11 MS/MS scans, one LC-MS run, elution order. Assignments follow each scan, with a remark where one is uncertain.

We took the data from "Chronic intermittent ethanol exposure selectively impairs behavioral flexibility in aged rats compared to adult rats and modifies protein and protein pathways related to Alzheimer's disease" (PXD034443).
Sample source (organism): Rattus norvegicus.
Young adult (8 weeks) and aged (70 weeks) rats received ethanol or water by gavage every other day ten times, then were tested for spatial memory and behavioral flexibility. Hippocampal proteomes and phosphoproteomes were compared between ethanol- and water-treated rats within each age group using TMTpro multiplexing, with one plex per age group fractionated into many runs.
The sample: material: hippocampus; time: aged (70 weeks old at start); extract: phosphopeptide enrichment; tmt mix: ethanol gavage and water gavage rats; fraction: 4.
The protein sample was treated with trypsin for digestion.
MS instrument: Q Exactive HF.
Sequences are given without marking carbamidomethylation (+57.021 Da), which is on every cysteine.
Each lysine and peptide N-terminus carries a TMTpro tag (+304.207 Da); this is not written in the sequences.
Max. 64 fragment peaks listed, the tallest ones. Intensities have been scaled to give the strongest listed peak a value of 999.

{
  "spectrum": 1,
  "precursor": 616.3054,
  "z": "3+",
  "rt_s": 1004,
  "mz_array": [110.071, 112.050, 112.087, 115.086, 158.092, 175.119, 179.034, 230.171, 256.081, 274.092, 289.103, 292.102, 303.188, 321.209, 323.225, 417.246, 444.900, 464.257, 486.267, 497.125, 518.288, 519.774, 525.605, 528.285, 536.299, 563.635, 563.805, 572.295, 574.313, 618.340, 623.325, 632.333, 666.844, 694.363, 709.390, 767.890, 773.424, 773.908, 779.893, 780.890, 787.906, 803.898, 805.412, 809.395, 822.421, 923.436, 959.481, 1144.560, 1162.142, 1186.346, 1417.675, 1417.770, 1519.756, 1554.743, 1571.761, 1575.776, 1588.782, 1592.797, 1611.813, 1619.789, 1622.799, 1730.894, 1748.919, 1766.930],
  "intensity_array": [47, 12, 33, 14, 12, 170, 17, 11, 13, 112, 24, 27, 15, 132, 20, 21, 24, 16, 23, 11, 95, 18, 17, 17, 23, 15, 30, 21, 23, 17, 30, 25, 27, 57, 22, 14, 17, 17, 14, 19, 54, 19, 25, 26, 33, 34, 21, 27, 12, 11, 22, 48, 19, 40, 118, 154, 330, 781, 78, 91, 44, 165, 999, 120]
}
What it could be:
1. GSRGQHQAHS[+79.9663]LER: 90%
PTMs: phosphorylation on S10
Formula: C66[13C]7H121N26[15N]2O26P
Backbone bonds with an ion: 7 of 12
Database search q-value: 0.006
What each peak is:
y1 175.119
y3 417.246
b3(2+) 303.188
b6(2+) 464.257
b7(2+) 528.285
b8(2+) 563.805
b9(2+) 632.333
y1-NH3 158.092
y4-H3PO4 486.267
y5-H3PO4 623.325
y6-H3PO4 694.363
y7-H3PO4 822.421
y8-H3PO4 959.481
y10-H3PO4 1144.560
b5-NH3 773.424
b7-NH3(2+) 519.774
b10-H3PO4(2+) 666.844
b12-H3PO4(2+) 787.906
imm(H) 110.071
imm(R-NH3) 112.087

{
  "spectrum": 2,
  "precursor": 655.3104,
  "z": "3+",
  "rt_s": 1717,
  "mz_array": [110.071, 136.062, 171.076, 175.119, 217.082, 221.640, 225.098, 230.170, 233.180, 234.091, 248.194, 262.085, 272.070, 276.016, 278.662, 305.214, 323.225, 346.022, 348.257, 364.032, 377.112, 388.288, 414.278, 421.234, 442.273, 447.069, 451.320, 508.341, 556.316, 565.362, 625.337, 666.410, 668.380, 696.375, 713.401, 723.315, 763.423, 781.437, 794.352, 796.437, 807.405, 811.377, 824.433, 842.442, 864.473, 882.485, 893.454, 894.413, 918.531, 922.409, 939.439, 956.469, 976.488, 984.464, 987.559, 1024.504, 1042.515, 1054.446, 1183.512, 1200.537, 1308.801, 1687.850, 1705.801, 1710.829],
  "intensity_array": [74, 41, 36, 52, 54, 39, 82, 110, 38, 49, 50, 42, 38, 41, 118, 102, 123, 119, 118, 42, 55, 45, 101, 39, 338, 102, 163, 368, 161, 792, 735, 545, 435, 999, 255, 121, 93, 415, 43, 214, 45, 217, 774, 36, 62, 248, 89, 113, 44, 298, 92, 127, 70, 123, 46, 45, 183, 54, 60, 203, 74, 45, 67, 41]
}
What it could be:
1. HNS[+79.9663]AQCTDTGGK: 99%
PTMs: phosphorylation on S3
Formula: C64[13C]14H129N20[15N]4O30PS
Backbone bonds with an ion: 11 of 11
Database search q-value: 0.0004
Organism: Rattus norvegicus
What each peak is:
y1 451.320
y2 508.341
y3 565.362
y4 666.410
y5 781.437
y6 882.485
y7 1042.515
b1 442.273
b1(2+) 221.640
b2 556.316
b2(2+) 278.662
b3 723.315
b4 794.352
b5 922.409
y5-H2O 763.423
y6-H2O 864.473
y7-H2O 1024.504
b3-H3PO4 625.337
b4-H3PO4 696.375
b5-H3PO4 824.433
b6-H3PO4 984.464
b8-H3PO4 1200.537
a1 414.278
a5 894.413
internal TD 217.082
internal CT-CO 234.091
internal CT 262.085
internal CTD 377.112
imm(H) 110.071
intact tag 305.214

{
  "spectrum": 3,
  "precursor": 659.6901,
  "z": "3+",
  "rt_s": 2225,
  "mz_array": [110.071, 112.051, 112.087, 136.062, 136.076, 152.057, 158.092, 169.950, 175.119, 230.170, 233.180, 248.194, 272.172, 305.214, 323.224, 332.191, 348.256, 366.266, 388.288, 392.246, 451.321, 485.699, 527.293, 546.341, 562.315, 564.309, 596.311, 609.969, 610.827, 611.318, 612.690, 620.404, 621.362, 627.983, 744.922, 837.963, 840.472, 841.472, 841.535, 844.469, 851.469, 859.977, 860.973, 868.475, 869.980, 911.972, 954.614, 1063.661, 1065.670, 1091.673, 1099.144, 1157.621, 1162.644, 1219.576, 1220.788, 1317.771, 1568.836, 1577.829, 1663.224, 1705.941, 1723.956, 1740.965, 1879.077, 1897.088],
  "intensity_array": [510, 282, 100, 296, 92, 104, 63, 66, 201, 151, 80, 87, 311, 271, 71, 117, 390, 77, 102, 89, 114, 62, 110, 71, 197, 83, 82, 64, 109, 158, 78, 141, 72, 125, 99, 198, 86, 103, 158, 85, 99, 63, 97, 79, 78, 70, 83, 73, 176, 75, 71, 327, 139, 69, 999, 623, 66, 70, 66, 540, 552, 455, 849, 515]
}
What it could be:
1. STS[+79.9663]PEHLHKPR: 85%
2. ST[+79.9663]SPEHLHKPR: 10%
PTMs: phosphorylation on S3
Formula: C71[13C]14H140N21[15N]4O26P
Backbone bonds with an ion: 7 of 10
Organism: Rattus norvegicus
What each peak is (first sequence):
y1 175.119
y2 272.172
y4 841.535
y5 954.614
y6 1091.673
y6(2+) 546.341
y8 1317.771
b1 392.246
y1-NH3 158.092
b3-H3PO4 562.315
imm(H) 110.071
imm(R-NH3) 112.087
intact tag 305.214

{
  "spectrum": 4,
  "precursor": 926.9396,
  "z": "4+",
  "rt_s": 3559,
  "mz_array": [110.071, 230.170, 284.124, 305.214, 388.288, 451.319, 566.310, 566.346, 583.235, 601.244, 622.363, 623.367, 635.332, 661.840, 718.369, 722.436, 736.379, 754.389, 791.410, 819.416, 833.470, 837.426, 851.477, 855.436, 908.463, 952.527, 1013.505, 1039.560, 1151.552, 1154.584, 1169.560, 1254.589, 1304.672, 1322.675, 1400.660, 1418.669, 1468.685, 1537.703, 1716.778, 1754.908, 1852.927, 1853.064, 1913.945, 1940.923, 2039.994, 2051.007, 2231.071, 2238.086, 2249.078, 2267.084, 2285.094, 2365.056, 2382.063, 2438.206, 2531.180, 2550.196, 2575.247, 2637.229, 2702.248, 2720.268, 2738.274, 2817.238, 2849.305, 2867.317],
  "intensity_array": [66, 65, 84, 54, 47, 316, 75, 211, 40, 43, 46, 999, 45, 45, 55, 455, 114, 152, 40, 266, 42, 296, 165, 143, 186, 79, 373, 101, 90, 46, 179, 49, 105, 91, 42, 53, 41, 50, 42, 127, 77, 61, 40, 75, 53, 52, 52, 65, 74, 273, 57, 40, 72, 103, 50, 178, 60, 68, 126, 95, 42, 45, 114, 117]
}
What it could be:
1. SSSSTTASSS[+79.9663]PSTIVHGAHSEPADSTEVGDK: 70%
2. SSSSTTASS[+79.9663]SPSTIVHGAHSEPADSTEVGDK: 15%
3. SSSSTTASSSPS[+79.9663]TIVHGAHSEPADSTEVGDK: 5%
Organism: Rattus norvegicus
What each peak is (first sequence):
y1 451.319
y2 566.346
y3 623.367
y4 722.436
y5 851.477
y6 952.527
y7 1039.560
y8 1154.584
y10 1322.675
y10(2+) 661.840
y16 1940.923
y17 2039.994
y18(3+) 718.369
y21 2438.206
b3 566.310
b5 754.389
b6 855.436
b8 1013.505
y5-H2O 833.470
y10-H2O 1304.672
b4-H2O 635.332
b5-H2O 736.379
b6-H2O 837.426
b7-H2O 908.463
b10-H3PO4 1169.560
b21-H3PO4 2285.094
b21-H2O 2365.056
internal PAD 284.124
internal PADSTE 601.244
imm(H) 110.071
intact tag 305.214

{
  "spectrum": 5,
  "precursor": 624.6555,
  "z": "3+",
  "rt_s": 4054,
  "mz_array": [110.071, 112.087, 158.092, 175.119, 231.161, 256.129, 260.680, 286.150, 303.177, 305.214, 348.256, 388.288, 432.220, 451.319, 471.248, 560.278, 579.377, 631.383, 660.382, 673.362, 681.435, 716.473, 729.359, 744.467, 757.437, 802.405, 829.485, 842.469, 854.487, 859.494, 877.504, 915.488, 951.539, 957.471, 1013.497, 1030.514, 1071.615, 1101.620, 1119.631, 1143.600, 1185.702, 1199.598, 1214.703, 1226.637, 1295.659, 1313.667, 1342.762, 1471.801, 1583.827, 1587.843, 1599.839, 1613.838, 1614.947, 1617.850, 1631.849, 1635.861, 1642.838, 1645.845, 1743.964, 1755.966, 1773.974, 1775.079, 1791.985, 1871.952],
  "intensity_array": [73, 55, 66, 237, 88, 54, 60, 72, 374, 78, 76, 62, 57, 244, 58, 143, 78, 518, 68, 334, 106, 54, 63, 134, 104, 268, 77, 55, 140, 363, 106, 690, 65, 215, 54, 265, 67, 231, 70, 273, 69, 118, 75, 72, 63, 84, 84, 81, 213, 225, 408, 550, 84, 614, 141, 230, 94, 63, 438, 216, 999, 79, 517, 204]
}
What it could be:
1. RST[+79.9663]LDLEIQEQR: 55%
2. RS[+79.9663]TLDLEIQEQR: 40%
What each peak is (first sequence):
y1 175.119
y2 303.177
y3 432.220
y4 560.278
y5 673.362
y6 802.405
y7 915.488
y8 1030.514
y9 1143.600
b1(2+) 231.161
b3 729.359
b5 957.471
b7 1199.598
y1-NH3 158.092
y2-NH3 286.150
y8-NH3 1013.497
y10-H3PO4 1226.637
y11-H3PO4 1313.667
b3-H3PO4 631.383
b4-H3PO4 744.467
b5-H3PO4 859.494
b7-H3PO4 1101.620
b8-H3PO4 1214.703
b8-NH3 1295.659
b9-H3PO4 1342.762
b10-H3PO4 1471.801
precursor 1871.952
internal LDLE 471.248
imm(R-NH3) 112.087
intact tag 305.214

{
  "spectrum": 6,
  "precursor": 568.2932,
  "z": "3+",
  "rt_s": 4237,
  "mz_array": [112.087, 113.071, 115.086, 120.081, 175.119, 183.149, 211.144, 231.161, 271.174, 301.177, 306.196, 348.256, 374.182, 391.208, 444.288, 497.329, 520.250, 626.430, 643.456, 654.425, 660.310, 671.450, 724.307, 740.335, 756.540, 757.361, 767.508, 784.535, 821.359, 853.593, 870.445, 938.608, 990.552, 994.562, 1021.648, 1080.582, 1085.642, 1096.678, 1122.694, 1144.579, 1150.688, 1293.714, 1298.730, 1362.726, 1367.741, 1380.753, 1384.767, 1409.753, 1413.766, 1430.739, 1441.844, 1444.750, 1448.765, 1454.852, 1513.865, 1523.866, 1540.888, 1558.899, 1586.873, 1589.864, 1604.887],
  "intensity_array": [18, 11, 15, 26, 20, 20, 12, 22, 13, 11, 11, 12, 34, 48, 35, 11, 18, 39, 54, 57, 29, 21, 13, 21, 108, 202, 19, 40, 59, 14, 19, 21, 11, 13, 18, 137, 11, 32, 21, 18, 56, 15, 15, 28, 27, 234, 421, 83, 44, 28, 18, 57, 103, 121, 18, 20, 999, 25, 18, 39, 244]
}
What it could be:
1. RPIIPGM[+15.9949]EFS[+79.9663]R: 90%
PTMs: oxidation on M7 and phosphorylation on S10
Formula: C66[13C]7H121N18[15N]2O22PS
Backbone bonds with an ion: 6 of 10
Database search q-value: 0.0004
Organism: Rattus norvegicus
What each peak is:
y1 175.119
b1(2+) 231.161
b3 671.450
b4 784.535
b6 938.608
b7 1085.642
y3-H3PO4 391.208
y4-H3PO4 520.250
y6-H3PO4 724.307
y7-H3PO4 821.359
y10-H3PO4 1144.579
b2-NH3(2+) 271.174
b3-NH3 654.425
b4-NH3 767.508
b7-CH4SO 1021.648
b8-CH4SO 1150.688
a3 643.456
a4 756.540
imm(R-NH3) 112.087
imm(F) 120.081

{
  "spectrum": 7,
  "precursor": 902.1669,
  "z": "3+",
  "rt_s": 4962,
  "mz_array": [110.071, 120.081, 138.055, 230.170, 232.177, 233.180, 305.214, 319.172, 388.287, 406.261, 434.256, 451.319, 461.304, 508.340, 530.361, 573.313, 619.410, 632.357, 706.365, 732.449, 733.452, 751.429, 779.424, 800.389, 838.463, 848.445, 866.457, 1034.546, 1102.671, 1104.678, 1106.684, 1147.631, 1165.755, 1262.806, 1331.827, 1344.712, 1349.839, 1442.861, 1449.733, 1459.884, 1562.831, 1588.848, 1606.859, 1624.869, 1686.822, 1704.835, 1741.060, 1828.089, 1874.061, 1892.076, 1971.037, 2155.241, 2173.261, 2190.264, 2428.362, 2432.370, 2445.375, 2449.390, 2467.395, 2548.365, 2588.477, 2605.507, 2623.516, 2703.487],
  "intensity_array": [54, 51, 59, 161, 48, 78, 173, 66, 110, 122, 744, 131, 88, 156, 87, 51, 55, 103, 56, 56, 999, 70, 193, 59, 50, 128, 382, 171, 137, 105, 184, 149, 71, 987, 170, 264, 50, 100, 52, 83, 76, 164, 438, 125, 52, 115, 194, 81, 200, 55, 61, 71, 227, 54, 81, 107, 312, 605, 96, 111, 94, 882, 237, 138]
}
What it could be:
1. EPTFSPALQS[+79.9663]PKPQGK: 99%
PTMs: phosphorylation on S10
Formula: C101[13C]21H198N23[15N]6O36P
Backbone bonds with an ion: 11 of 15
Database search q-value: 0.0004
Organism: Rattus norvegicus
What each peak is:
y1 451.319
y2 508.340
y4 733.452
y5 1165.755
y6 1262.806
b1 434.256
b3 632.357
b4 779.424
b5 866.457
b7 1034.546
b8 1147.631
y7-H3PO4 1331.827
y8-H3PO4 1459.884
y11-H3PO4 1741.060
y12-H3PO4 1828.089
y15-H3PO4 2173.261
b5-H2O 848.445
b10-H3PO4 1344.712
b12-H3PO4 1874.061
a1 406.261
a4 751.429
a5 838.463
internal PK 530.361
imm(F) 120.081
intact tag 305.214

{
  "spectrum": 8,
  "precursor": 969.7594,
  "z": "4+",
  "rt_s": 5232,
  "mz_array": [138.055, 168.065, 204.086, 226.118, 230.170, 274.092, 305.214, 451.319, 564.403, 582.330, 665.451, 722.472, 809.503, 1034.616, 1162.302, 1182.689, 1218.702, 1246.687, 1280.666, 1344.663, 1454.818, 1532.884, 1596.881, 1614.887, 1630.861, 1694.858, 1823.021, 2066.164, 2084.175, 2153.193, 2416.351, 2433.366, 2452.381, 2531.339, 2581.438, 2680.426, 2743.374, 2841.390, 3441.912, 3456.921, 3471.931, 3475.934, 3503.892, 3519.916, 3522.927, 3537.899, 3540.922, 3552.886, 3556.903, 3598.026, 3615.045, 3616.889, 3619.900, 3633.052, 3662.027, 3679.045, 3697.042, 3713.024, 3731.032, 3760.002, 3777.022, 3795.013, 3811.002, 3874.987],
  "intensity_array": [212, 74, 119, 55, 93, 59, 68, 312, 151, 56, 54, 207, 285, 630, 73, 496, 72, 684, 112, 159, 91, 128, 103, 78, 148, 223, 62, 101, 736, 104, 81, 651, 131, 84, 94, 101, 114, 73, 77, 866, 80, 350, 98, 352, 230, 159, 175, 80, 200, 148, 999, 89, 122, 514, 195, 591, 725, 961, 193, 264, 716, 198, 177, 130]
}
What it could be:
1. M[+15.9949]NQLLSRT[+79.9663]PALS[+79.9663]PQRPLTTQQPQSGTLK: 75%
2. M[+15.9949]NQLLS[+79.9663]RTPALS[+79.9663]PQRPLTTQQPQSGTLK: 10%
3. none of these: 15%
Organism: Rattus norvegicus
What each peak is (first sequence):
y1 451.319
y2 564.403
y3 665.451
y4 722.472
y5 809.503
y7 1034.616
y16 2084.175
b7(2+) 582.330
b8 1344.663
y16-H2O 2066.164
y17-H3PO4 2153.193
b8-H3PO4 1246.687
b8-CH4SO 1280.666
b12-H3PO4 1694.858
intact tag 305.214

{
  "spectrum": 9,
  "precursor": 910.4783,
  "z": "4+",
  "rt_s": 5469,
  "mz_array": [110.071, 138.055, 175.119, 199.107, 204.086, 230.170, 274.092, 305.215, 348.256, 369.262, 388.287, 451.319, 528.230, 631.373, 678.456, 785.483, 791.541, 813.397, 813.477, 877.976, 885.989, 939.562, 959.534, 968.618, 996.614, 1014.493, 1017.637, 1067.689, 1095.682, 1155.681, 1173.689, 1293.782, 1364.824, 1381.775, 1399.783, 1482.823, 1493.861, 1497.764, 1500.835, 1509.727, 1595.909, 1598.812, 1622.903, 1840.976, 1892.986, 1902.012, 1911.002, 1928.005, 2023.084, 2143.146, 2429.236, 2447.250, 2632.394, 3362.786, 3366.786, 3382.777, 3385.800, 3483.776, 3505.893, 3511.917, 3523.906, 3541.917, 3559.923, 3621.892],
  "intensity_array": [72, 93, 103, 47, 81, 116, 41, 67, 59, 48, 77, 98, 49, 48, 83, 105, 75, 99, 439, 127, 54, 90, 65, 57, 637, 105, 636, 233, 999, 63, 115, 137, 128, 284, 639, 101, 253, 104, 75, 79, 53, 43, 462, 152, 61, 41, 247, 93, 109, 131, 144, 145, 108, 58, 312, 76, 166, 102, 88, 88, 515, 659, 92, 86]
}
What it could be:
1. KMQVPTAEEMSSLTPESS[+79.9663]PELAKR: 85%
2. KMQVPTAEEMSSLTPES[+79.9663]SPELAKR: 15%
PTMs: phosphorylation on S18
Formula: C135[13C]21H264N33[15N]6O52PS2
Backbone bonds with an ion: 15 of 23
Organism: Rattus norvegicus
What each peak is (first sequence):
y1 175.119
y3 678.456
y4 791.541
y6 1017.637
y10 1497.764
y11 1598.812
b1(2+) 369.262
b3 996.614
b4 1095.682
b6 1293.782
b7 1364.824
b8 1493.861
b9 1622.903
b11 1840.976
b12 1928.005
y8-H3PO4 1173.689
y10-H3PO4 1399.783
y11-H3PO4 1500.835
b13-H2O 2023.084
b23-H3PO4 3366.786
a3 968.618
a4 1067.689
precursor-H3PO4(4+) 885.989
internal PT 199.107
internal PTAEE 528.230
intact tag 305.215

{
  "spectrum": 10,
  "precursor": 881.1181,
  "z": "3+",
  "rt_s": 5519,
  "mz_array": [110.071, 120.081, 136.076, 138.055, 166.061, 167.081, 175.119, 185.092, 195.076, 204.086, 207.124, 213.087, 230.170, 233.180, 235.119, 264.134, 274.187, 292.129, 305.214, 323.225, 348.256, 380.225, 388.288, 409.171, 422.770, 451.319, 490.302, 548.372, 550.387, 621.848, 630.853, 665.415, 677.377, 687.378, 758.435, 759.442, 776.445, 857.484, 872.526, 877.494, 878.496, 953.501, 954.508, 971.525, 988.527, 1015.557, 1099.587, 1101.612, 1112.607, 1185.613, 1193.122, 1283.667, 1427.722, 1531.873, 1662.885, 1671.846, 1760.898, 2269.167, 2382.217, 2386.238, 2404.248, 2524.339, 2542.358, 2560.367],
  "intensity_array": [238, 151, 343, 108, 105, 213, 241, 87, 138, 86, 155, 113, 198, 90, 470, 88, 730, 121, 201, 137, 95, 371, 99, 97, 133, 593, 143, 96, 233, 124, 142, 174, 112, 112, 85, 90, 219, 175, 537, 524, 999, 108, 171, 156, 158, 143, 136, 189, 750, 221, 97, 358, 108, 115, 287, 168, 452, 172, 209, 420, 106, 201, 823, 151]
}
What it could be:
1. RTQS[+79.9663]LPFGSPSQNGLLQGDVR: 90%
2. RT[+79.9663]QSLPFGSPSQNGLLQGDVR: 5%
PTMs: phosphorylation on S4
Formula: C104[13C]7H183N32[15N]2O38P
Backbone bonds with an ion: 9 of 20
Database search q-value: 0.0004
What each peak is (first sequence):
y1 175.119
y2 274.187
y6 687.378
y8 857.484
y9 971.525
y10 1099.587
y12 1283.667
y14 1427.722
y16 1671.846
y9-NH3 954.508
b4-H3PO4 759.442
b4-H3PO4(2+) 380.225
b5-H3PO4 872.526
b9-H3PO4(2+) 630.853
internal FGS 292.129
imm(F) 120.081
intact tag 305.214

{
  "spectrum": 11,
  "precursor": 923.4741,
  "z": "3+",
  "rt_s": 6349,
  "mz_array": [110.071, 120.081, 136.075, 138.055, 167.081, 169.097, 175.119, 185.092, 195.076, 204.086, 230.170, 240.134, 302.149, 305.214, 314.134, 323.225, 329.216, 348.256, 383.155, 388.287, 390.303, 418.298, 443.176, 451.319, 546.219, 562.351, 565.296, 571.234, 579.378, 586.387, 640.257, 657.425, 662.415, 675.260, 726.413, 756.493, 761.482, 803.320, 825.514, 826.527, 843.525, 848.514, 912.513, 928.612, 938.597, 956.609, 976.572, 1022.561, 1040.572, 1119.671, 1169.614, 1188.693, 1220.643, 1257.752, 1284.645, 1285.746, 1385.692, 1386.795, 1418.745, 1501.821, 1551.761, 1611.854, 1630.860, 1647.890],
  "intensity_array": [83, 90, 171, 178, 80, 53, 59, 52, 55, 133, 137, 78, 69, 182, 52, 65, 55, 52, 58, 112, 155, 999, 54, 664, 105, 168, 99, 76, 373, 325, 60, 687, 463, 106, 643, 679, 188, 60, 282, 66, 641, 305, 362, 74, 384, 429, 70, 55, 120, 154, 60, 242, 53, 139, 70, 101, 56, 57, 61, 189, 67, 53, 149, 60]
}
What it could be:
1. LPAAVSLYS[+79.9663]PTDEQSVM[+15.9949]QK: 98%
PTMs: phosphorylation on S9 and oxidation on M17
Formula: C106[13C]14H197N24[15N]4O41PS
Backbone bonds with an ion: 15 of 18
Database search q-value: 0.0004
Organism: Rattus norvegicus
What each peak is:
y1 451.319
y2 579.378
y3 726.413
y5 912.513
y6 1040.572
y7 1169.614
y8 1284.645
y9 1385.692
b1 418.298
b3 586.387
b4 657.425
b5 756.493
b6 843.525
b7 956.609
b8 1119.671
y2-NH3 562.351
y3-CH4SO 662.415
y4-CH4SO 761.482
y5-CH4SO 848.514
y6-CH4SO 976.572
y6-H2O 1022.561
y8-CH4SO 1220.643
y10-CH4SO 1418.745
y11-H3PO4 1551.761
b6-H2O 825.514
b7-H2O 938.597
b9-H3PO4 1188.693
b10-H3PO4 1285.746
b11-H3PO4 1386.795
b12-H3PO4 1501.821
b13-H3PO4 1630.860
a1 390.303
a7 928.612
internal PA 169.097
internal PAA 240.134
internal PTD 314.134
internal PTDE 443.176
internal PTDEQ 571.234
imm(Y) 136.075
intact tag 305.214